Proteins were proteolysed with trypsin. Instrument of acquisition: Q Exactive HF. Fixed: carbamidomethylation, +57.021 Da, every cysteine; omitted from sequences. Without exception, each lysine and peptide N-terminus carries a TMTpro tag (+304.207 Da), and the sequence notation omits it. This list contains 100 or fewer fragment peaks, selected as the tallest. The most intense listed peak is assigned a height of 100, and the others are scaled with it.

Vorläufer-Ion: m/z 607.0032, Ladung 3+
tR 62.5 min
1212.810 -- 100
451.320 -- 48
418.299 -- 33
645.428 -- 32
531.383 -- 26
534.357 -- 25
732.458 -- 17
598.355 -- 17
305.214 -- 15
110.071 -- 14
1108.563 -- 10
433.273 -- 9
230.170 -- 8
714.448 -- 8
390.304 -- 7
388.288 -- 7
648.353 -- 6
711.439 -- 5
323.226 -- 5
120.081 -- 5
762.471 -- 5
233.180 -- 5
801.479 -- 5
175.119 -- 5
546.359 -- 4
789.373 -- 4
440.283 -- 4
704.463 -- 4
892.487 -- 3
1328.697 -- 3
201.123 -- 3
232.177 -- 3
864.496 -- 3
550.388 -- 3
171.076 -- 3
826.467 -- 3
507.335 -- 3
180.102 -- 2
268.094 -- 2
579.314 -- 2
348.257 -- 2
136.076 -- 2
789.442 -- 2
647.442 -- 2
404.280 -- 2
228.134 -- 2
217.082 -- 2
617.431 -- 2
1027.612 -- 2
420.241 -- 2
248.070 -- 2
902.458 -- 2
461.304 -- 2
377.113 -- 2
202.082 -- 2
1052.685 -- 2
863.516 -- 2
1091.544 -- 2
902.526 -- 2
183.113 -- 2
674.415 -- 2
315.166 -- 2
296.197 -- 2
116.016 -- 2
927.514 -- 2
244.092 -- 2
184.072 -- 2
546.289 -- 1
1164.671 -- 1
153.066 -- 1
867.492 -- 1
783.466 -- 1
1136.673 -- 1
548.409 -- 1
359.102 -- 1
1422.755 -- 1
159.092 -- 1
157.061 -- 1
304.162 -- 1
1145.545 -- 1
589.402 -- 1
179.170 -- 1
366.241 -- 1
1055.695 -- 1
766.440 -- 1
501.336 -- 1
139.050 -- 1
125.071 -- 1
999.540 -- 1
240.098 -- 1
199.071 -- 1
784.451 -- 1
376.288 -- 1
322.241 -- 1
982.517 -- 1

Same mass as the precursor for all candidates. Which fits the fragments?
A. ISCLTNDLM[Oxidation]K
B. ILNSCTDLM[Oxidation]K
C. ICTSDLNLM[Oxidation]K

Answer: B, ILNSCTDLM[Oxidation]K. Match counts for b and y ions: 6 for A, 11 for B and 5 for C.

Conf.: 0.99
Peak annotations: 305.214 -> intact tag; 315.166 -> int(LNS); 359.102 -> int(CTD-H2O); 377.113 -> int(CTD); 390.304 -> a1; 418.299 -> b1; 451.320 -> y1; 531.383 -> b2; 534.357 -> y2-CH4SO; 598.355 -> y2; 617.431 -> a3; 645.428 -> b3; 647.442 -> y3-CH4SO; 704.463 -> a4; 711.439 -> y3; 714.448 -> b4-H2O; 732.458 -> b4; 762.471 -> y4-CH4SO; 826.467 -> y4; 863.516 -> y5-CH4SO; 864.496 -> a5; 892.487 -> b5; 927.514 -> y5; 1091.544 -> b7-NH3; 1108.563 -> b7